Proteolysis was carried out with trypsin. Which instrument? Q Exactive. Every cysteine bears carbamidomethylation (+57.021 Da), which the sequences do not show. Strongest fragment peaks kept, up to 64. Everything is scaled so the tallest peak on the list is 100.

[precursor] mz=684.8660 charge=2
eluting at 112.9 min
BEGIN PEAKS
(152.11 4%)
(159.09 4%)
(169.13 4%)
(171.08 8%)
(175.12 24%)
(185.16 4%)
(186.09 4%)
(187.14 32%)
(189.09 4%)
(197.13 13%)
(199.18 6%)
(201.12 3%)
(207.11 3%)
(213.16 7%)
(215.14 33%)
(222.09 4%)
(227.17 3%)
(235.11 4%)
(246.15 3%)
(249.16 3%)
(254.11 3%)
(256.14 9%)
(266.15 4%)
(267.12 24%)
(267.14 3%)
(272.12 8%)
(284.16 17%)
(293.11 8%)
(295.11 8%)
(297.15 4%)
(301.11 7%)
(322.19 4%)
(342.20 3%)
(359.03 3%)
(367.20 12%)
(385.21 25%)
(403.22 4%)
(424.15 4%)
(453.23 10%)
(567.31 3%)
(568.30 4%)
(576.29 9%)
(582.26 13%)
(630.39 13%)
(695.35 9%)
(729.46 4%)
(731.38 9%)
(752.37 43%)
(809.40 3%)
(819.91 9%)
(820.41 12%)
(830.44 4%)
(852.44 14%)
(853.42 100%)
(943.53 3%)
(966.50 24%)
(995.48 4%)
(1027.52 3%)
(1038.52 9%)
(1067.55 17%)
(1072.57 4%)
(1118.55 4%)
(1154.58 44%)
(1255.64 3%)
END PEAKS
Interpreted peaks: 175.12 -> y1; 322.19 -> y2; 453.23 -> y3; 695.35 -> y5; 752.37 -> y6; 853.42 -> y7; 966.50 -> y8; 1067.55 -> y9; 1154.58 -> y10; 215.14 -> b2; 403.22 -> b4; 197.13 -> b2-H2O; 385.21 -> b4-H2O; 187.14 -> a2; 171.08 -> int TS-H2O; 189.09 -> int TS
Match: LTSTITGVE[+14.0157]MFR, 0.50